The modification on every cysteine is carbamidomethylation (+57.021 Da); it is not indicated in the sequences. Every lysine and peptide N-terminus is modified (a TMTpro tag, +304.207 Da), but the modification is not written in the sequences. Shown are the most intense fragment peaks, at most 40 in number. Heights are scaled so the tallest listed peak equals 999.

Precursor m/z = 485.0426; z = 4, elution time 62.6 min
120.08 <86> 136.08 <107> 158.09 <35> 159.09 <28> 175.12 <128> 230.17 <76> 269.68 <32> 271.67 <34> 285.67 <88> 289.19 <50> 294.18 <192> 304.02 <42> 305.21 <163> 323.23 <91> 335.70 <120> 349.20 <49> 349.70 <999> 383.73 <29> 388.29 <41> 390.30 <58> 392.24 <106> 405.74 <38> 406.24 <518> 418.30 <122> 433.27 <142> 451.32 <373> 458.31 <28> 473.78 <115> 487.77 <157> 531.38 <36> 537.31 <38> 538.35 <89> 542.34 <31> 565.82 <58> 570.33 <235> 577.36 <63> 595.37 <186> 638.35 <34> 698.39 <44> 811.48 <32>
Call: QHQLYVGVLGSK, near certain, 99%
Modifications: only the fixed ones; Molecular formula: C76[13C]14H147N19[15N]4O23; Error: +1.1 ppm; Intensity explained: 70%; Bond coverage: 10 of 11; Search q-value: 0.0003; Protein: N(G),N(G)-dimethylarginine dimethylaminohydrolase 1 (Ddah1, O08557); Observed mass: 1936.141 Da; Order not shown by the fragments: V8-L9
Peak labels:
m/z 136.08: immonium Y
m/z 269.68: y2++
m/z 285.67: b2++
m/z 289.19: y3-H2O++
m/z 305.21: cleaved tag
m/z 349.70: b3++
m/z 406.24: b4++
m/z 433.27: b1
m/z 451.32: y1
m/z 487.77: b5++
m/z 537.31: b6++
m/z 538.35: y2
m/z 542.34: a2
m/z 565.82: b7++
m/z 570.33: b2
m/z 577.36: y3-H2O
m/z 595.37: y3
m/z 698.39: b3
m/z 811.48: b4

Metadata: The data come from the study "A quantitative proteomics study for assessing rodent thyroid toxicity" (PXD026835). The sample comes from Rattus norvegicus. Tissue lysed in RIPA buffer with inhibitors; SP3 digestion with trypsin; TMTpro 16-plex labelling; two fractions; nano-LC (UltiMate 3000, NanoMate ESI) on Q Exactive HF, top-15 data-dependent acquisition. Conditions of this sample: strain: Wistar (RjHan:WI), male; material: liver; fraction: 1. Protein cleavage by trypsin. Tandem mass spectra were obtained on Q Exactive HF by means of HCD fragmentation.